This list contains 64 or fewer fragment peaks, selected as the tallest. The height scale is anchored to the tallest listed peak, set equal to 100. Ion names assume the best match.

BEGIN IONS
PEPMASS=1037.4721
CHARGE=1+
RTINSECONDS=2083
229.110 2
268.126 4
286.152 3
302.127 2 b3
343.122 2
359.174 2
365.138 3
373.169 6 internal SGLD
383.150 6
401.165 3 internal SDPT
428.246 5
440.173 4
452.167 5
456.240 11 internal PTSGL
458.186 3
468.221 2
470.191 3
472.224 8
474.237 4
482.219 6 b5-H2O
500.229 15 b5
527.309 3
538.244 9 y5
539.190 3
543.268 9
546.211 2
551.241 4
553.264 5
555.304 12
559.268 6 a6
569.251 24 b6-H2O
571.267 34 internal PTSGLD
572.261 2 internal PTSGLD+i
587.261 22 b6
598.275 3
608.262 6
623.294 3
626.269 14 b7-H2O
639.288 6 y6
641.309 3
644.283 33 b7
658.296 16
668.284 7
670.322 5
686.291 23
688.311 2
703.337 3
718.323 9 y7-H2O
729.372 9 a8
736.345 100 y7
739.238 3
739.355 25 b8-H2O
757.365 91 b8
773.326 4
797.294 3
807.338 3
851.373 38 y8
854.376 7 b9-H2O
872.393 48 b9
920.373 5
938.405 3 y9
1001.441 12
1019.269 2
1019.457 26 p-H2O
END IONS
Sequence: VSDPTSGLDF (0.99)
Mods: none
Monoisotopic mass: 1036.4713 Da
Precursor error: -6.2 ppm
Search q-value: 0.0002
Protein: DENN domain-containing protein 1B (DENND1B, Q6P3S1)
Residues: 677-686
Protein's organism: Homo sapiens
Order taken from the database: none

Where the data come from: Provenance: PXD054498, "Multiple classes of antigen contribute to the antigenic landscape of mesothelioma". Sample from Homo sapiens. Experimental condition: material: pleural effusion cells; clinical group: epithelioid malignant pleural mesothelioma; extract: HLA class I peptides (W6/32 immunoprecipitation). No protease was added before measurement. Measurements were performed with Bruker Daltonics timsTOF series as the instrument.